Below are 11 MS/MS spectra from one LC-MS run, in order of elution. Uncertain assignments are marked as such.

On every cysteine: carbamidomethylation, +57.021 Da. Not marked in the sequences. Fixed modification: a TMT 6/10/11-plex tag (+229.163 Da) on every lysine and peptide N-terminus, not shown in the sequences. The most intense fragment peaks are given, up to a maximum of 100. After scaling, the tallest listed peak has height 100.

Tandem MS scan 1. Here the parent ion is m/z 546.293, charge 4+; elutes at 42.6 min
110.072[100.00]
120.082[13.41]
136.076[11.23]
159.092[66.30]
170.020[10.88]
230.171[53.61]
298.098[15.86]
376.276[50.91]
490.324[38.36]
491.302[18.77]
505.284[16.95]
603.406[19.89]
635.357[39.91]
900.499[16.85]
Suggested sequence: FIIHCHVPQWGSDK (0.90)
Fragment ions: imm. H at 110.072, imm. F at 120.082, imm. W at 159.092, cleaved tag at 230.171, HC internal at 298.098, y1 at 376.276, b2 at 490.324, y2 at 491.302, b3 at 603.406, y4 at 635.357, b5 at 900.499

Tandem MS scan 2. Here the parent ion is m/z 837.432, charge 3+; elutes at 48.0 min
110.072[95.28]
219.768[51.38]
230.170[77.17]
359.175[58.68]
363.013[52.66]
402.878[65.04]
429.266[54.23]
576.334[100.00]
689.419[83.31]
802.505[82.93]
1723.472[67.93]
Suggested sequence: AQFLIPVDADGQNHAQASLER as its M+1 isotope (0.45); AQFLIPVDADGQN(deam)HAQASLER (0.10); other (0.45)
A deamidated peptide is hard to tell from a heavier isotope of the unmodified one.
Fragment ions, taking the likeliest candidate: imm. H at 110.072, cleaved tag at 230.170, b2 at 429.266, b3 at 576.334, b4 at 689.419, b5 at 802.505

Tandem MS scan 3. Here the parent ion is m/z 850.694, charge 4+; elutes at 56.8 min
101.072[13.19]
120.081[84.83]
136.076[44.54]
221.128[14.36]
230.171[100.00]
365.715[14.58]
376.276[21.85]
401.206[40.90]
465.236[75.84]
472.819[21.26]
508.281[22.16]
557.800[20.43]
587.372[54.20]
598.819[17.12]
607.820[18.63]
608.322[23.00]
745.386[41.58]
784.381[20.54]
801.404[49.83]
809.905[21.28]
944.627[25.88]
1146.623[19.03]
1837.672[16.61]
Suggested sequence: DRGQDAGIATFQEYTVNWGDKPNK as its M+2 isotope (0.50); DRGQDAGIATFQEYTVN(deam)WGDKPNK as its M+1 isotope (0.35)
A deamidated peptide is hard to tell from a heavier isotope of the unmodified one.
Fragment ions, taking the likeliest candidate: imm. Q at 101.072, imm. F at 120.081, imm. Y at 136.076, cleaved tag at 230.171, y1 at 376.276, b5^2+ at 401.206, b7^2+ at 465.236, y4^2+ at 472.819, y3 at 587.372, b10-H2O^2+ at 598.819, b10^2+ at 607.820, b10^2+ isotope at 608.322, b12^2+ at 745.386, b5-NH3 at 784.381, b5 at 801.404, b13^2+ at 809.905, y4 at 944.627

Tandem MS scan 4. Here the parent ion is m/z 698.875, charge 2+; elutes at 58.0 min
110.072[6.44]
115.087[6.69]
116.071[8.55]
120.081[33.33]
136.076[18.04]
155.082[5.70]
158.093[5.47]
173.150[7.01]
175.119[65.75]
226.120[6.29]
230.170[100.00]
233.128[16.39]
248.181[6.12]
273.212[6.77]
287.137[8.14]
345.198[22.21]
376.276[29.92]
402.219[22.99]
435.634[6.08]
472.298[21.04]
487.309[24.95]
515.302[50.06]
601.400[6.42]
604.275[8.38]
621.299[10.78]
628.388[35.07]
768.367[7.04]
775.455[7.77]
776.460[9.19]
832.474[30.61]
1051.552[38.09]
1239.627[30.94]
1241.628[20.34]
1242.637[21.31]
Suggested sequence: DGLLFGPYER as its M+1 isotope (0.99)
Fragment ions: imm. F at 120.081, imm. Y at 136.076, GP internal at 155.082, y1-NH3 at 158.093, y1 at 175.119, cleaved tag at 230.170, y2-NH3 at 287.137, b1 at 345.198, b2 at 402.219, a3 at 487.309, b3 at 515.302, y5-NH3 at 604.275, y5 at 621.299, b4 at 628.388, y6 at 768.367, b5 at 775.455, b5 isotope at 776.460, b6 at 832.474, y9 at 1051.552

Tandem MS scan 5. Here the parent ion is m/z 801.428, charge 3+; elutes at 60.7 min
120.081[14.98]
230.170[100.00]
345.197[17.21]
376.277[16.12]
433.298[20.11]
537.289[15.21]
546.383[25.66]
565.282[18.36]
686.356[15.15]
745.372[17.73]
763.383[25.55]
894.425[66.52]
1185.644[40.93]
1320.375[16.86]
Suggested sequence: N(deam)GYPTMIPIPNNNAELGK (0.90)
Fragment ions: cleaved tag at 230.170, b1 at 345.197, y1 at 376.277, y2 at 433.298, a3 at 537.289, y3 at 546.383, b3 at 565.282, b5-H2O at 745.372, b5 at 763.383, b6 at 894.425, y9 at 1185.644

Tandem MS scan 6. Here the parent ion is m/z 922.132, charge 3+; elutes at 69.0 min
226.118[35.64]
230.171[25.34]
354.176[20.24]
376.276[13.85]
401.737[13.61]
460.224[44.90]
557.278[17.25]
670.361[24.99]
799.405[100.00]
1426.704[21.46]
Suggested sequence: DDPIEPQQAIPDAQSFEFEK as its M+2 isotope (0.85); other (0.15)
Fragment ions: PQ internal at 226.118, cleaved tag at 230.171, PQQ internal at 354.176, y1 at 376.276, b2 at 460.224, b3 at 557.278, b4 at 670.361, b5 at 799.405, y10 at 1426.704

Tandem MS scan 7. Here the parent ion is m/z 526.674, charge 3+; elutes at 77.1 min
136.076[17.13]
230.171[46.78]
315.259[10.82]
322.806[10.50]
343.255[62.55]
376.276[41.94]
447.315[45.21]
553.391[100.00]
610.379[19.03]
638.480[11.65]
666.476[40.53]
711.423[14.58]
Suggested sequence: LPIIVTTYAK as its M+1 isotope (0.99)
Fragment ions: imm. Y at 136.076, cleaved tag at 230.171, a1 at 315.259, b1 at 343.255, y1 at 376.276, y2 at 447.315, b3 at 553.391, y3 at 610.379, a4 at 638.480, b4 at 666.476, y4 at 711.423

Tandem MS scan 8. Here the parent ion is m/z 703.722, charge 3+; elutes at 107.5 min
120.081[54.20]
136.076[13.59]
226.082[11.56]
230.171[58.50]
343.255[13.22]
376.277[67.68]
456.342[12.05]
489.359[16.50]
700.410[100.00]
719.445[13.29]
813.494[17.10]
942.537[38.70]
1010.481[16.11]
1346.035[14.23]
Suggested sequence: LIEDLENADFTELK as its M+1 isotope (0.99)
Fragment ions: imm. F at 120.081, cleaved tag at 230.171, b1 at 343.255, y1 at 376.277, b2 at 456.342, y2 at 489.359, b4 at 700.410, y4 at 719.445, b5 at 813.494, b6 at 942.537

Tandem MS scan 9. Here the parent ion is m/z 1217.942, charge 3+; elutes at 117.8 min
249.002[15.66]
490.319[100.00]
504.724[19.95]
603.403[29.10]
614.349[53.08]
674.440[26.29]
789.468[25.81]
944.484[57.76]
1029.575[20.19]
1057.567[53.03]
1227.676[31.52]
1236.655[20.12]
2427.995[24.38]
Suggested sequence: GAQQLCGILGVSPSELSEGGEDGGFWDALGGK as its M+2 isotope (0.90)
Fragment ions: y3 at 490.319, y4 at 603.403, b4 at 614.349, y5 at 674.440, y6 at 789.468, b7 at 944.484, a8 at 1029.575, b8 at 1057.567, b10 at 1227.676, y10 at 1236.655

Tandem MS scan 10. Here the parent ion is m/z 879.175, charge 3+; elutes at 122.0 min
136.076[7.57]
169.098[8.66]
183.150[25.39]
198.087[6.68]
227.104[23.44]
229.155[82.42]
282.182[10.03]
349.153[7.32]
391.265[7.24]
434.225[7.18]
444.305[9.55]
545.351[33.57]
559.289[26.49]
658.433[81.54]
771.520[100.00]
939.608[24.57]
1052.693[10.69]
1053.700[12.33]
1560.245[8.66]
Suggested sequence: TITILPALIQSEPEPIYNAIPL (0.90)
Fragment ions: imm. Y at 136.076, PA internal at 169.098, EP internal at 227.104, y2 at 229.155, LPA internal at 282.182, YNA internal at 349.153, b2 at 444.305, b3 at 545.351, PIYNA internal at 559.289, b4 at 658.433, b5 at 771.520, b7 at 939.608, b8 at 1052.693, b8 isotope at 1053.700

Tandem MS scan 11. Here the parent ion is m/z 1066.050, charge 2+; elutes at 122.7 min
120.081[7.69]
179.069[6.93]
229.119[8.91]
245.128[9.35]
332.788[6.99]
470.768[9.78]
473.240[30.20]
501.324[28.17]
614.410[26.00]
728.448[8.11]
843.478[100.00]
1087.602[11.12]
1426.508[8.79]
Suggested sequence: VTAINDPFIDLQYMVY (0.90)
Fragment ions: imm. F at 120.081, ID internal at 229.119, PF internal at 245.128, DPFI internal at 473.240, b3 at 501.324, b4 at 614.410, b5 at 728.448, b6 at 843.478, b8 at 1087.602

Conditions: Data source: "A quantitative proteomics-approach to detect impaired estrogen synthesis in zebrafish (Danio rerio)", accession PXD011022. The material is from Danio rerio. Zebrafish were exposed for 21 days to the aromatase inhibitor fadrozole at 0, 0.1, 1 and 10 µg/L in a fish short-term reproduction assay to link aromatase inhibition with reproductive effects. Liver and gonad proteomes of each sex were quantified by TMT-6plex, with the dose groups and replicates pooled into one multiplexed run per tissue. Conditions of this sample: material: testis; time: 21 days exposure. Digest: trypsin. Instrument | Q Exactive.